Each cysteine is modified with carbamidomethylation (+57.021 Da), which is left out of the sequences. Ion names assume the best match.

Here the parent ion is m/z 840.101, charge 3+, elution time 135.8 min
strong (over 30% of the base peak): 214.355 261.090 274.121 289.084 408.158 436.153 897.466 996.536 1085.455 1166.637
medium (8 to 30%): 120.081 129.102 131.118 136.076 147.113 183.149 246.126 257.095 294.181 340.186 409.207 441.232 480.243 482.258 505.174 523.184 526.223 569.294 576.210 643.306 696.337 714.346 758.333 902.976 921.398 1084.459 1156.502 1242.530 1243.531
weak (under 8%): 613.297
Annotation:
147.113  y1 +K
482.258  y4 +TYA
569.294  y5 +S
897.466  y8 +NTL
996.536  y9 +V
1166.637  y11 +GL
902.976  y17++
274.121  b2 +IC
613.297  b5 +PIE
714.346  b6 +T
129.102  y1-H2O
696.337  b6-H2O
246.126  a2
340.186  int PIE
441.232  int PIET
526.223  int PEGQN
136.076  Imm-Y
Hits:
  ICPIETPEGQNIGLVNTLSTYAK (90%)
Formula: C110H180N28O37S; Share of listed intensity explained: 38%; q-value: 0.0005; Protein: DNA-directed RNA polymerase subunit beta (rpoB, B9L7J6); Residues: 570-592; Observed mass: 2517.281 Da

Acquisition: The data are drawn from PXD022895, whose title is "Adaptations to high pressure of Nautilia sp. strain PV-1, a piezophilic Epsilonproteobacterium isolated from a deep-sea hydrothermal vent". The specimen is from Nautilia sp. PV-1. The sample: strain: PV-1; material: cells; genome: NZ_CP026530. Protein cleavage by trypsin. The instrument used was Q Exactive HF.